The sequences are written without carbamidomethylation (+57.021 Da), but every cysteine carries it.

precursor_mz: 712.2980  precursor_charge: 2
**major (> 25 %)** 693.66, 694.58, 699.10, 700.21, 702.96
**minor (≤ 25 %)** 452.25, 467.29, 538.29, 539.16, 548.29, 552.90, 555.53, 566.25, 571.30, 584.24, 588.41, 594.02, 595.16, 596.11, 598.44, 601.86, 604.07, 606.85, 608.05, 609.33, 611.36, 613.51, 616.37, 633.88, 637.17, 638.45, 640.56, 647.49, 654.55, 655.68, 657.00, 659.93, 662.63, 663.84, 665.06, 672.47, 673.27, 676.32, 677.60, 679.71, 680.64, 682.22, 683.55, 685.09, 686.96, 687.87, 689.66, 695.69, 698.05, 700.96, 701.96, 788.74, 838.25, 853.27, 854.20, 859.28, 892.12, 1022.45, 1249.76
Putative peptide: EQVTIEEGDGM[Oxidation]AE (90%)
Precursor mass error: -0.4 ppm
Cleavages seen: 4 of 12
From protein: Proteasome subunit beta (KP509_35G055100, A0A8T2QFR2)
Species: Ceratopteris richardii
Fragment assignments: 538.29 [y5+], 571.30 [b5+], 595.16 [y6+], 700.21 [b6+], 702.96 [p-H2O++], 853.27 [y8+], 854.20 [y8+ isotope]

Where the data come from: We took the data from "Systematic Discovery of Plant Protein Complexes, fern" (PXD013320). This sample is of Ceratopteris richardii origin. Sample details: run type: fraction series; material: frond extract; extract: native extract, size exclusion chromatography. Digest: trypsin. Measured on Orbitrap Fusion. Fragments were measured at unit resolution, so match them within 0.5 m/z.